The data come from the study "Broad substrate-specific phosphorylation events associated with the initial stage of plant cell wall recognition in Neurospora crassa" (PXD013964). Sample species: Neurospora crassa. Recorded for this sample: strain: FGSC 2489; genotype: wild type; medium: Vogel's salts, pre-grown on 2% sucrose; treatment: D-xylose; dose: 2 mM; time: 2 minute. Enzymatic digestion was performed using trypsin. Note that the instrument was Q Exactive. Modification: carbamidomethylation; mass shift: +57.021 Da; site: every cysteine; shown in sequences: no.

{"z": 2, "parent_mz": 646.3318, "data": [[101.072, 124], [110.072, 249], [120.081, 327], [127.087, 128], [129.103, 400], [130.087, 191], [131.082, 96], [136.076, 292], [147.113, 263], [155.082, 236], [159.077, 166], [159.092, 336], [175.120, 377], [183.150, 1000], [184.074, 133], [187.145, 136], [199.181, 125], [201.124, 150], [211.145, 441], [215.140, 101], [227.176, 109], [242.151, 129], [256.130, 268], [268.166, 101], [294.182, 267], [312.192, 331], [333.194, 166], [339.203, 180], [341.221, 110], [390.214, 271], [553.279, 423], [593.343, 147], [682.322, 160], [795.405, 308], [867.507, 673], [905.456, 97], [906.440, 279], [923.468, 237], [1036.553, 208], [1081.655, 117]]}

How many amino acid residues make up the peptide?
It contains 11 residues.

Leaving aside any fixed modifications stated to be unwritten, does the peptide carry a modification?
None to report.

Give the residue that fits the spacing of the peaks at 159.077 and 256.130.
Gap: 97.053 | Match: proline (P) | Residue mass: 97.053

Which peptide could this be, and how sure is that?
TGPLQLEYGWK - fairly high

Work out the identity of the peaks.
147.113 y1
333.194 y2
390.214 y3
553.279 y4
682.322 y5
795.405 y6
923.468 y7
1036.553 y8
159.077 b2
256.130 b3
129.103 y1-H2O
130.087 y1-NH3
905.456 y7-H2O
906.440 y7-NH3
131.082 a2
268.166 int GPL
339.203 int PLQ
101.072 Imm-Q
136.076 Imm-Y
159.092 Imm-W

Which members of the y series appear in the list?
y1, y2, y3, y4, y5, y6, y7 and y8.

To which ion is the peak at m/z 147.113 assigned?
The ion y1 gives the peak at m/z 147.113; it corresponds to the last residue (K), charge 1+.

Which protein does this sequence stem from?
DNA-directed RNA polymerase subunit (NCU02103, Q7SDN0), residues 435 to 445.

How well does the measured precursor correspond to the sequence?
From the calculated m/z, 646.3377, an error of -9.1 ppm follows.